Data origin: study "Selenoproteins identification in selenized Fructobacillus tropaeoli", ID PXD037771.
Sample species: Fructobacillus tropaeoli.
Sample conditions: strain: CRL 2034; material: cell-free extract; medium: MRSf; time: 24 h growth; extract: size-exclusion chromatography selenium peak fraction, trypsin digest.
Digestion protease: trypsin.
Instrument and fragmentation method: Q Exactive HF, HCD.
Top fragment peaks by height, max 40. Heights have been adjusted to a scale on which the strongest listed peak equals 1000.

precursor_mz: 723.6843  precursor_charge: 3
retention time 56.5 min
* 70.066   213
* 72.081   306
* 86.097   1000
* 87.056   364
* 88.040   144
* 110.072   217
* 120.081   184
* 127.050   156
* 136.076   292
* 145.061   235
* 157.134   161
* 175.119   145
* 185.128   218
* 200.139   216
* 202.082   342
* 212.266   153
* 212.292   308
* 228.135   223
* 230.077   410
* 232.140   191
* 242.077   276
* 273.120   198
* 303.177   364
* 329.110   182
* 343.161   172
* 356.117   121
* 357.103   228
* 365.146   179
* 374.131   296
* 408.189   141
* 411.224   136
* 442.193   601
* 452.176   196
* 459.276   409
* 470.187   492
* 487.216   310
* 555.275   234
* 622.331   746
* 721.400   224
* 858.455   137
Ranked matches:
  GSDNLLASNYFEHVYGVAGR: 0.99
Modified residues: none
Calculated monoisotopic mass: 2168.0287 Da
Error: +1.1 ppm
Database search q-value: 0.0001
From protein: Nicotinamide phosphoribosyltransferase (FTRO_0012270, A0A3F3GWP9)
Protein positions: 199-218
Measured neutral mass: 2168.031 Da
Stretches of unproven order: G1-S2, D3-N4, L6-E12, Y15-V17
Explained peaks: 86.097 imm. L/I | 622.331 y6 | 470.187 b5-NH3 | 230.077 int. DN | 303.177 y3 | 87.056 imm. N | 202.082 int. SN | 487.216 b5 | 72.081 imm. V | 374.131 b4 | 136.076 imm. Y | 242.077 b3-H2O | 145.061 b2 | 357.103 b4-NH3 | 721.400 y7 | 228.135 int. NL | 185.128 int. LA | 110.072 imm. H | 200.139 int. NL-CO | 273.120 int. ASN | 232.140 y2 | 120.081 imm. F | 365.146 int. SNY | 343.161 int. DNL | 157.134 int. LA-CO | 127.050 b2-H2O | 175.119 y1 | 88.040 imm. D | 858.455 y8 | 356.117 b4-H2O